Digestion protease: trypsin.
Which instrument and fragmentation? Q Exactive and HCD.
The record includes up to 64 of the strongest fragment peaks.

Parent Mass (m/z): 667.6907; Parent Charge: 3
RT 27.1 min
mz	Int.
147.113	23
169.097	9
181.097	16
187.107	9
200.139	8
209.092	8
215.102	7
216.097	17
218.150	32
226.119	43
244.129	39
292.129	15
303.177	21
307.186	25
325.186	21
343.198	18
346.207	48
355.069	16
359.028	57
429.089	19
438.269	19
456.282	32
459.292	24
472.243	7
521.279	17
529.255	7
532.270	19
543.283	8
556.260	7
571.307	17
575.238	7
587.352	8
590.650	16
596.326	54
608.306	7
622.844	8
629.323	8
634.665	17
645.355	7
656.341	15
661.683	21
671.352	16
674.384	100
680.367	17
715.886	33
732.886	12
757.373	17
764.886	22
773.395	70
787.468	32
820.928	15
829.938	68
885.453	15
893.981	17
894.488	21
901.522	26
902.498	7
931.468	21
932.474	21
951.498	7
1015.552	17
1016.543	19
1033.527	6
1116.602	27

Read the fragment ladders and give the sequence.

Since the precursor at m/z 667.6907 has charge 3+, its neutral mass is 2000.050 Da.

From a start of water plus a proton (19.018), the y ions read from the C-terminal end:
y1 147.113: +128.095 = K
y2 218.150: +71.037 = A
y(n) 346.207: +128.057 = a gap that could be Q, or A + G
y(n) 459.292: +113.085 = L/I
y(n) 587.352: +128.060 = Q
y(n) 674.384: +87.032 = S
y(n) 787.468: +113.084 = L/I
y(n) 901.522: +114.054 = N
y(n) 1015.552: +114.030 = N
y(n) 1116.602: +101.050 = T
Gap from the last y ion to MH+: 884.46 = a stretch of undetermined residues

b series, read from the N-terminus, beginning at a proton (1.007):
b2 215.102: +214.095 = a gap that could be D + V
b3 343.198: +128.096 = K
b4 456.282: +113.084 = L/I
b5 571.307: +115.025 = D
b(n) 757.373: +186.066 = a gap that could be W, or A + D, or E + G

The complement of y 1116.602 lies 128.09 from b 757.373: K

Sequence with mass gaps: [214.095]KLD[186.066]KTNNLSQL[128.057]AK. Any L could be I.

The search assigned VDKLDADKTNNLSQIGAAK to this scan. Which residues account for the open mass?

VD accounts for the 214.095 gap (calc. 214.095).
AD accounts for the 186.066 gap (calc. 186.064).
GA accounts for the 128.057 gap (calc. 128.059).
Peptide mass: 2000.054 Da (calculated).

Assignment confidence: 99%
Fragment assignments:
| m/z | ion |
|---|---|
| 147.11 | y1 |
| 187.11 | a2 |
| 200.14 | y2-H2O |
| 215.10 | b2 |
| 216.10 | internal-TN |
| 218.15 | y2 |
| 244.13 | internal-DK |
| 325.19 | b3-H2O |
| 343.20 | b3 |
| 346.21 | y4 |
| 438.27 | b4-H2O |
| 456.28 | b4 |
| 459.29 | y5 |
| 472.24 | internal-DKLD |
| 571.31 | b5 |
| 587.35 | y6 |
| 596.33 | y17+++ |
| 622.84 | y12++ |
| 634.67 | y18+++ |
| 661.68 | parent-H2O+++ |
| 671.35 | y13-H2O++ |
| 674.38 | y7 |
| 680.37 | y13++ |
| 715.89 | y14++ |
| 757.37 | b7 |
| 764.89 | y15-NH3++ |
| 773.40 | y15++ |
| 787.47 | y8 |
| 820.93 | y16-H2O++ |
| 829.94 | y16++ |
| 893.98 | y17++ |
| 894.49 | y17++ M+1 |
| 901.52 | y9 |
| 951.50 | y18++ |
| 1015.55 | y10 |
| 1116.60 | y11 |